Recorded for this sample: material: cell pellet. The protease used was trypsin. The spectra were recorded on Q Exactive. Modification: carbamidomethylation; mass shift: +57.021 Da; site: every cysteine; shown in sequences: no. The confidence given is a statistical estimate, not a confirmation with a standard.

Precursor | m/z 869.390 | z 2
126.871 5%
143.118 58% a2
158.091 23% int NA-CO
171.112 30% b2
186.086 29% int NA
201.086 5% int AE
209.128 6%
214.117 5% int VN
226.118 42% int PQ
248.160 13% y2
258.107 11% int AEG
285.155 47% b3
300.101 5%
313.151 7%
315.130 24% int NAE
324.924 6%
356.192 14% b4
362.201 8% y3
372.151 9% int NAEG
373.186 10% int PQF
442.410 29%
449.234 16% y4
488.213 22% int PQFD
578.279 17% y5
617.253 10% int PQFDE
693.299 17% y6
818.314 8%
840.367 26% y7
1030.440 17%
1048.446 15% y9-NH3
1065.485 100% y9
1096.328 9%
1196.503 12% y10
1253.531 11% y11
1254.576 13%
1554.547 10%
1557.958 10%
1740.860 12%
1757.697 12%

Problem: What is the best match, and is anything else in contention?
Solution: AVNAEGMPQFDESNTK
Confidence: 0.99

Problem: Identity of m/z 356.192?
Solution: Peak m/z 356.192 -> b4: the first 4 residues (AVNA), charge 1+.

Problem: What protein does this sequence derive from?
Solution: Ig-like domain-containing protein (HMPREF9195_00071, A0AA87TFY7, Treponema medium), residues 47 to 62.

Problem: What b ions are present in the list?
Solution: b2, b3 and b4.

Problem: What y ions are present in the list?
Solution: y2, y3, y4, y5, y6, y7, y9, y10 and y11.